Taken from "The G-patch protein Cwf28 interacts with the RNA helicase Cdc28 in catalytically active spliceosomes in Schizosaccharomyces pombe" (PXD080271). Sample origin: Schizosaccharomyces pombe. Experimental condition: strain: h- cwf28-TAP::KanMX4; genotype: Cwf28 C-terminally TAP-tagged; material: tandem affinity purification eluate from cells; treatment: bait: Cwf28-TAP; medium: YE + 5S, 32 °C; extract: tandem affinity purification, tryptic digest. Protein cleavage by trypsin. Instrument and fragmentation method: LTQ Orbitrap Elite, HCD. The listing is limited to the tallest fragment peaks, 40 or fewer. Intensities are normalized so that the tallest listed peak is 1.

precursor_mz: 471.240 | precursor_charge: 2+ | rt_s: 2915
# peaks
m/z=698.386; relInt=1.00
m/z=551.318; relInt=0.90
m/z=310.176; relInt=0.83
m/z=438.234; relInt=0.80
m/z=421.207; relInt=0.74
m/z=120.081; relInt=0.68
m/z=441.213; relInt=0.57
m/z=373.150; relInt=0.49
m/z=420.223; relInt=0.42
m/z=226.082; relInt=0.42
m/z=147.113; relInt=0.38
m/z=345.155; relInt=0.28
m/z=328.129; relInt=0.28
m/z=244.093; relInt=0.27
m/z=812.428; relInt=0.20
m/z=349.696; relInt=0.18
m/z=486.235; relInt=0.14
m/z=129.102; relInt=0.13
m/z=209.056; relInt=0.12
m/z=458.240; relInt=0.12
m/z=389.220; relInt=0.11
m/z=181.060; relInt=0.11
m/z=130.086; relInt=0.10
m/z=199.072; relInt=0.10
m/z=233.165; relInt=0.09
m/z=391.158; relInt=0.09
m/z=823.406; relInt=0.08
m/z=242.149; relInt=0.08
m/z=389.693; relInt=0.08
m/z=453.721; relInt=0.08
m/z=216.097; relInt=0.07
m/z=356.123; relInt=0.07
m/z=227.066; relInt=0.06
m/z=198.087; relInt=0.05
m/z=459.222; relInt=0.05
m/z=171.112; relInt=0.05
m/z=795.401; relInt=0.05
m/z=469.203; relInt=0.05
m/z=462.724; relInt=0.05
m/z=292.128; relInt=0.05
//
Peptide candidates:
1. ENFLQYK (high, 99%)
Mods: none; Chemical formula: C44H64N10O13; Monoisotopic mass: 940.4654 Da; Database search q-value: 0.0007; Organism: Schizosaccharomyces pombe; Precursor neutral mass: 940.465 Da
Fragment ions:
immonium F: 120.081
y1-H2O: 129.102
y1-NH3: 130.086
y1: 147.113
a2: 216.097
b2-H2O: 226.082
b2-NH3: 227.066
internal LQ: 242.149
b2: 244.093
internal QY: 292.128
y2: 310.176
y5++: 349.696
b3-H2O: 373.150
internal FLQ: 389.220
b3: 391.158
y3-H2O: 420.223
y3-NH3: 421.207
y3: 438.234
parent-NH3++: 462.724
b4-H2O: 486.235
y4: 551.318
y5: 698.386
y6-NH3: 795.401
y6: 812.428